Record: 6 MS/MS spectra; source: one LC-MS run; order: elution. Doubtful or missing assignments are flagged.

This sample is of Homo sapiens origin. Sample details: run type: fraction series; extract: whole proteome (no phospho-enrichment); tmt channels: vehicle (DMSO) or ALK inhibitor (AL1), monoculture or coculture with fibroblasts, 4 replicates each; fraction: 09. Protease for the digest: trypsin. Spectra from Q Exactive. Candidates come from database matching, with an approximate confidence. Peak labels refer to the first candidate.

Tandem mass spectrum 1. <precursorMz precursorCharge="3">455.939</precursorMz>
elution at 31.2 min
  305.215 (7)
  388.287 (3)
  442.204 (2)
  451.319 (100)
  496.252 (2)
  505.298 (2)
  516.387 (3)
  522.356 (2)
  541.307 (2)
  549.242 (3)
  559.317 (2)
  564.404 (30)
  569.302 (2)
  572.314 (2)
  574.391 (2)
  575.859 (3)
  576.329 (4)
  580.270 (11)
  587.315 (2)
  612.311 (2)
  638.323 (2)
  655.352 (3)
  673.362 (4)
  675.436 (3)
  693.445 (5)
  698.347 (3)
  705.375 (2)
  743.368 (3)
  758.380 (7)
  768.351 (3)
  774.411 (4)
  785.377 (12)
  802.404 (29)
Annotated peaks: 305.215 is tag ion; 442.204 is b4-NH3; 451.319 is y1; 564.404 is y2; 572.314 is b5; 575.859 is y7^2; 655.352 is b6-H2O; 673.362 is b6; 675.436 is y3-H2O; 693.445 is y3; 774.411 is a7; 785.377 is b7-NH3; 802.404 is b7
Peptide matches:
  NTSRITELK[TMTpro] (very high)
Molecular formula: C52[13C]7H105N15[15N]2O19 | Monoisotopic mass: 1364.7948 Da

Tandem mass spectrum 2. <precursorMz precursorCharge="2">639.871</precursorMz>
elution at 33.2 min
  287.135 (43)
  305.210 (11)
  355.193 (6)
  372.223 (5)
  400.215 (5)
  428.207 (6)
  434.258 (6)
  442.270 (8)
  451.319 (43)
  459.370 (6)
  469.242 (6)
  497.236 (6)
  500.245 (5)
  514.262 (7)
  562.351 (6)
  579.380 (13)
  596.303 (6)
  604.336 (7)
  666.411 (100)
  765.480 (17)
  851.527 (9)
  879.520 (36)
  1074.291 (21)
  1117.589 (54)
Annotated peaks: 287.135 is b3; 372.223 is a4; 400.215 is b4; 451.319 is y1; 497.236 is b5-NH3; 514.262 is b5; 562.351 is y2-NH3; 579.380 is y2; 596.303 is b6-NH3; 666.411 is y3; 765.480 is y4; 879.520 is y5
Peptide matches:
  TNALNVSQK[TMTpro] (very high)
Molecular formula: C48[13C]7H96N14[15N]2O18 | Monoisotopic mass: 1277.7264 Da

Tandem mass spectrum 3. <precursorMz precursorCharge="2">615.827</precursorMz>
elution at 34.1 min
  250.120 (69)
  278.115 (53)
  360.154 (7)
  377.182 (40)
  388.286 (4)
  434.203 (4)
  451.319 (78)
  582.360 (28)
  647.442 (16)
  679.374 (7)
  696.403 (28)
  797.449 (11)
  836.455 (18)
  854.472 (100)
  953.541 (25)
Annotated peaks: 250.120 is a2; 278.115 is b2; 360.154 is b3-NH3; 377.182 is b3; 434.203 is b4; 451.319 is y1; 582.360 is y2; 679.374 is y3-NH3; 696.403 is y3; 797.449 is y4; 836.455 is y5-H2O; 854.472 is y5; 953.541 is y6
Peptide matches:
  NYVGTNMK[TMTpro] (very high)
Molecular formula: C47[13C]7H88N12[15N]2O16S | Monoisotopic mass: 1229.6399 Da

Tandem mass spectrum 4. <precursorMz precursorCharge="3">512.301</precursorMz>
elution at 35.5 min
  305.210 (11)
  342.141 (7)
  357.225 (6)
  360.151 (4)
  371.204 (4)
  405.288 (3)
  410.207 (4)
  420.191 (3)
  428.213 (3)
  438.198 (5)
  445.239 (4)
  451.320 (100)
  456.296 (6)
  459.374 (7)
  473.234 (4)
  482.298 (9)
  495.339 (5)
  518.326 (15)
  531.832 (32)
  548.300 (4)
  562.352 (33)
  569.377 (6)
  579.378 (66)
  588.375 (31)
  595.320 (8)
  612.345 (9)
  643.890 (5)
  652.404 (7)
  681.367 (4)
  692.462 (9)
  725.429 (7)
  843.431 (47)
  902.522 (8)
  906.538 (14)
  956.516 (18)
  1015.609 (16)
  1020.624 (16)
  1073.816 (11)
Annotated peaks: 342.141 is b4-H2O; 360.151 is b4; 371.204 is internal VRD; 445.239 is a5; 451.320 is y1; 473.234 is b5; 482.298 is y5^2; 531.832 is y6^2; 562.352 is y2-NH3; 579.378 is y2; 588.375 is y7^2; 643.890 is y8-NH3^2; 652.404 is y8^2; 692.462 is y3; 843.431 is b8; 956.516 is b9
Peptide matches:
  GSSQLVRDIQK[TMTpro] (very high)
Molecular formula: C59[13C]7H116N18[15N]2O21 | Monoisotopic mass: 1533.8799 Da

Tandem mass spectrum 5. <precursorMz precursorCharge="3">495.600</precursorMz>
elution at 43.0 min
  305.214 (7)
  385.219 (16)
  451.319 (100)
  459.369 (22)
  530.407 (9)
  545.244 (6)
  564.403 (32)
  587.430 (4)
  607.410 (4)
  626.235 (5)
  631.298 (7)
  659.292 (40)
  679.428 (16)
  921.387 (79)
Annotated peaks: 305.214 is tag ion; 385.219 is b3; 451.319 is y1; 545.244 is b4; 564.403 is y2; 631.298 is a5; 659.292 is b5; 679.428 is y3; 921.387 is b7
Peptide matches:
  RLDC[Carbamidomethyl]NFDIK[TMTpro] (very high)
Molecular formula: C58[13C]7H106N16[15N]2O19S | Monoisotopic mass: 1483.7778 Da

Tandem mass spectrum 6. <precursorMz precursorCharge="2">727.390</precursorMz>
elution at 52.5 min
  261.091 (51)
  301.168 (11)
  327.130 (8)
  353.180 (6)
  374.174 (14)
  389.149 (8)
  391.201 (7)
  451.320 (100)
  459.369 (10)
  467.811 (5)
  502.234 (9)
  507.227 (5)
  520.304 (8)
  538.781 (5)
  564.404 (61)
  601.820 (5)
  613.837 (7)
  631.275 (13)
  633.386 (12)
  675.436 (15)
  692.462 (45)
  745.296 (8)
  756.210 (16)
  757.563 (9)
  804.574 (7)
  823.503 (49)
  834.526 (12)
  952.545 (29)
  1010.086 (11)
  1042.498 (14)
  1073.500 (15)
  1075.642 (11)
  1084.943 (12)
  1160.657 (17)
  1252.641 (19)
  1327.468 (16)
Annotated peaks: 261.091 is b2; 374.174 is b3; 389.149 is internal QEM; 451.320 is y1; 502.234 is b4; 564.404 is y2; 631.275 is b5; 675.436 is y3-NH3; 692.462 is y3; 745.296 is b6-NH3; 823.503 is y4; 952.545 is y5
Peptide matches:
  MELQEMQLK[TMTpro] (low)
  MEIQEMQLK[TMTpro] (low)
The sequence fits with Ile and with Leu.